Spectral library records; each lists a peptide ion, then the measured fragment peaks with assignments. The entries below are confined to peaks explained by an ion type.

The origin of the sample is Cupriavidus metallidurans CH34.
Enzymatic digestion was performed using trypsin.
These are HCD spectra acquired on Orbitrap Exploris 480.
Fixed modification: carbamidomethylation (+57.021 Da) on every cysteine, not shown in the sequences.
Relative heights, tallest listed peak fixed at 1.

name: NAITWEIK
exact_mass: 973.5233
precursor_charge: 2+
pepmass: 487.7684
productMz: [129.102, 130.086, 147.113, 158.092, 159.092, 169.061, 186.087, 260.196, 299.171, 371.230, 389.238, 417.177, 530.264, 575.318, 676.365, 789.450]
abundance: [0.173, 0.110, 0.258, 1.000, 0.468, 0.061, 0.474, 0.351, 0.124, 0.168, 0.145, 0.321, 0.148, 0.198, 0.511, 0.241]
label: ["y1-H2O", "y1-NH3", "y1", "a2", "immonium W", "b2-NH3", "b2", "y2", "b3", "y3-H2O", "y3", "internal TWE", "internal ITWE", "y4", "y5", "y6"]
Certainty: 99%

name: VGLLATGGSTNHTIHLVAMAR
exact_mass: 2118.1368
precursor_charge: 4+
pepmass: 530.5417
productMz: [157.097, 175.119, 216.098, 270.180, 284.197, 448.235, 522.277, 547.300, 660.380, 754.403, 782.906, 797.441, 833.433, 833.933, 868.947, 910.541, 1011.584]
abundance: [0.349, 0.432, 0.263, 0.440, 0.519, 0.691, 0.224, 0.860, 0.560, 0.233, 1.000, 0.600, 0.357, 0.513, 0.302, 0.316, 0.401]
label: ["b2", "y1", "internal TGG", "b3", "internal GLL", "y4", "y15(3+)", "y5", "y6", "y14(2+)", "y15(2+)", "y7", "y16(2+)", "y16(2+) isotope", "y17(2+)", "y8", "y9"]
Certainty: 99%